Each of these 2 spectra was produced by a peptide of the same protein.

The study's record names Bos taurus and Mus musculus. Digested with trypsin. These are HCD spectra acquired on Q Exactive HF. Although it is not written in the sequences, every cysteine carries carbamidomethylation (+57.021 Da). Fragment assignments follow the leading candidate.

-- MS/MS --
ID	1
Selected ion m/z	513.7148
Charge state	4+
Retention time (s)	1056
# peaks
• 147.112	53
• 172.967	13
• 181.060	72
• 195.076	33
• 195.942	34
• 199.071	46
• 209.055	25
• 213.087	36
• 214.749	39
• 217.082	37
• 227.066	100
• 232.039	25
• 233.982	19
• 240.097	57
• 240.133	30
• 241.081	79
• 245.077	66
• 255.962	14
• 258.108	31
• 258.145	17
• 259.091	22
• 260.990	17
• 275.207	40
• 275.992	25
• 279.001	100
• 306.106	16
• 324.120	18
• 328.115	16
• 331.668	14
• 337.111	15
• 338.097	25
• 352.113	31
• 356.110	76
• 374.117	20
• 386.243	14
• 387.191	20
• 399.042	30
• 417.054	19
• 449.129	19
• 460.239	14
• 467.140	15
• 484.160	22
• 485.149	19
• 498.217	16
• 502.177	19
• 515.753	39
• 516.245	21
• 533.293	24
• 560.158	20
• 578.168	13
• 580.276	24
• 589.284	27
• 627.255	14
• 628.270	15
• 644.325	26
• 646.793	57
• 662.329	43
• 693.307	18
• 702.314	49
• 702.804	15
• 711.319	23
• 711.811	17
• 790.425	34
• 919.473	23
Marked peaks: y1 +K (147.112) | y2 +K (275.207) | y4 +EE (533.293) | y5 +E (662.329) | y5²⁺ (331.668) | y6 +K (790.425) | y7 +E (919.473) | y7²⁺ (460.239) | y9²⁺ +EE (589.284) | y10²⁺ +D (646.793) | y11²⁺ +E (711.319) | b2 +ED (245.077) | b3 +E (374.117) | b4 +Q (502.177) | y3-H2O (386.243) | y4-H2O²⁺ (258.145) | y5-H2O (644.325) | y8-H2O²⁺ (515.753) | y8-NH3²⁺ (516.245) | y9-H2O²⁺ (580.276) | y11-H2O²⁺ (702.314) | y11-NH3²⁺ (702.804) | b2-H2O (227.066) | b3-H2O (356.110) | b4-H2O (484.160) | b4-NH3 (485.149) | a2 (217.082) | internal EQ-H2O (240.097) | internal EE-H2O (241.081) | internal EQ (258.108) | internal EE (259.091)
Suggested sequence: EDEQEEDEEEKEEEKK - very high

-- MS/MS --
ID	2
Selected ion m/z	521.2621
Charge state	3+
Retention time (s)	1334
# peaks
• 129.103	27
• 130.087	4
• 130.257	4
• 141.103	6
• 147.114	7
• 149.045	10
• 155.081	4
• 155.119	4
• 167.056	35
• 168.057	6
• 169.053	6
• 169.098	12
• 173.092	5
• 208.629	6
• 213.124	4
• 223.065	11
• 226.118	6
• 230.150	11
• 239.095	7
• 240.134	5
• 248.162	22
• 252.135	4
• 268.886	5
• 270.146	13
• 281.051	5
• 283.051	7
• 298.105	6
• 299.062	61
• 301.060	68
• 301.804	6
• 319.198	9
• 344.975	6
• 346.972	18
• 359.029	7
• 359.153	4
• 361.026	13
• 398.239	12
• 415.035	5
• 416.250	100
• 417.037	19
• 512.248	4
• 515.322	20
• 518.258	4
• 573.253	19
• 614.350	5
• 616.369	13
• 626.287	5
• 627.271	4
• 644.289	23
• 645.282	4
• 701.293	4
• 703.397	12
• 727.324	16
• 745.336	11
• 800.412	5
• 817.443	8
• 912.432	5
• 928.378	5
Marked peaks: y1 +K (147.114) | y2 +T (248.162) | y3 +A (319.198) | y4 +P (416.250) | y4²⁺ (208.629) | y5 +V (515.322) | y6 +T (616.369) | y7 +S (703.397) | y8 +N (817.443) | b5 (573.253) | b6 +A (644.289) | b7 +T (745.336) | y1-H2O (129.103) | y1-NH3 (130.087) | y4-H2O (398.239) | y8-NH3 (800.412) | b2-H2O (240.134) | b6-H2O (626.287) | b6-NH3 (627.271) | b7-H2O (727.324) | a2 (230.150) | internal PA-CO (141.103) | internal AT-H2O (155.081) | internal PA (169.098) | internal AT (173.092) | internal PAT-H2O (252.135) | internal PAT (270.146)
Suggested sequence: KEEGEATNSTVPATK - very high

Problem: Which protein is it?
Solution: Cyclic nucleotide-gated channel beta-1 (Cngb1, E1AZ71, Mus musculus).

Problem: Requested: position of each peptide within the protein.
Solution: EDEQEEDEEEKEEEKK (382-397), KEEGEATNSTVPATK (524-538).

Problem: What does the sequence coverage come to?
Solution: 31 of the 1325 residues, or 2%.